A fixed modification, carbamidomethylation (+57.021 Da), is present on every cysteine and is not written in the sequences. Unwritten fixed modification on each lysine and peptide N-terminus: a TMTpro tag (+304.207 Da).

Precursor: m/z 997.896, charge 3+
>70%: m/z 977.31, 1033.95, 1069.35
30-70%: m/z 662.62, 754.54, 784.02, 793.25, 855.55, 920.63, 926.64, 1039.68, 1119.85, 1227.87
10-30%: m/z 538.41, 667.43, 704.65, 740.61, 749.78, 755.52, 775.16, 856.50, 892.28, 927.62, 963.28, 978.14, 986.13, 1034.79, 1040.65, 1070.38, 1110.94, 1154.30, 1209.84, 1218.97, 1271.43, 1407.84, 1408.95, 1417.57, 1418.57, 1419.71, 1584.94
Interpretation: KVTAEADSSSPTGILATSESK, probability 0.99
Modifications: only the fixed ones | Calculated monoisotopic mass: 2990.6593 Da | Cleavages seen: 12 of 20 | Source protein: Shootin-1 (SHTN1, A0MZ66) | Organism: Homo sapiens
Ions assigned:
538.41 → y2+
662.62 → b7++
667.43 → y3+
704.65 → y11++
749.78 → b9++
754.54 → y4+
755.52 → y4+ 13C
784.02 → b10-H2O++
793.25 → b10++
855.55 → y5+
856.50 → y5+ 13C
892.28 → b12++
920.63 → b13++
926.64 → y6+
927.62 → y6+ 13C
977.31 → b14++
1033.95 → b15++
1039.68 → y7+
1040.65 → y7+ 13C
1069.35 → b16++
1119.85 → b17++
1154.30 → b18-H2O++
1209.84 → y9+
1218.97 → b19-H2O++
1227.87 → b19++
1271.43 → b20++
1407.84 → y11+
1408.95 → y11+ 13C
1584.94 → b10+

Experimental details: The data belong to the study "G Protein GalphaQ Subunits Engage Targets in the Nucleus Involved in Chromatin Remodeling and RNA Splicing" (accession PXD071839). This one is from Homo sapiens. Sample conditions: strain: HEK293A; material: cells; extract: streptavidin pulldown of biotinylated proteins; multiplexed conditions: Galphaq(Q209L)-TurboID, Galphaq(wild type)-TurboID, TurboID-CaaX control. Digestion: trypsin. Data were collected with CID fragmentation on Orbitrap Fusion. Low-resolution MS/MS; allow 0.5 m/z on fragment masses.